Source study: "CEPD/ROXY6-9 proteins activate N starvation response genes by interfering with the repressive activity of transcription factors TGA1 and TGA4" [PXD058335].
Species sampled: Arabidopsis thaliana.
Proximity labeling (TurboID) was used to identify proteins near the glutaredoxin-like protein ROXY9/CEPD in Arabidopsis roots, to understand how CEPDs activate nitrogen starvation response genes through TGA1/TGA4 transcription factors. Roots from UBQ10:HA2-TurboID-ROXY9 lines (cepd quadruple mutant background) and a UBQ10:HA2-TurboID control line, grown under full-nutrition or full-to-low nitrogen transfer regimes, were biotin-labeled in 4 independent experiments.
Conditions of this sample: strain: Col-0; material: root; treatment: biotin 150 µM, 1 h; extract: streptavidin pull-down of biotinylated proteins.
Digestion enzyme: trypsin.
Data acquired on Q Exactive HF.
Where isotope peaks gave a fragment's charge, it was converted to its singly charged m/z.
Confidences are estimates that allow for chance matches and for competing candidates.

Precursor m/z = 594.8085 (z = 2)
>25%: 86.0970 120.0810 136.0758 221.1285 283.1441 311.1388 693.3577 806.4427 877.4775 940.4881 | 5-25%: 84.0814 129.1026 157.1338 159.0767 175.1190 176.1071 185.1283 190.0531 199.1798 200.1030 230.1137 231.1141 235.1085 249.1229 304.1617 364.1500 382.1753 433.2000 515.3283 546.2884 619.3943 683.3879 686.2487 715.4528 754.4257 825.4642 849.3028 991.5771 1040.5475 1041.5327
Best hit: FTDAATFFLR, 98%
Mods: none; Calculated monoisotopic mass: 1187.5975 Da; Mass error: +4.2 ppm; Backbone bonds with an ion: 6 of 9; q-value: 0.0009
Peak assignments:
mz,ion
175.1190,y1 +R
683.3879,y5
754.4257,y6 +A
825.4642,y7 +A
940.4881,y8 +D
1041.5327,y9 +T
249.1229,b2 +FT
364.1500,b3 +D
231.1141,b2-18
221.1285,a2
86.0970,immonium L/I
120.0810,immonium F
Probably co-isolated: FYALFLEER, charge 2, m/z 594.31; its peaks: y2 304.1617, b2 311.1388, b3 382.1753, y4 546.2884, y5 693.3577, y6 806.4427, y7 877.4775, y8 1040.5475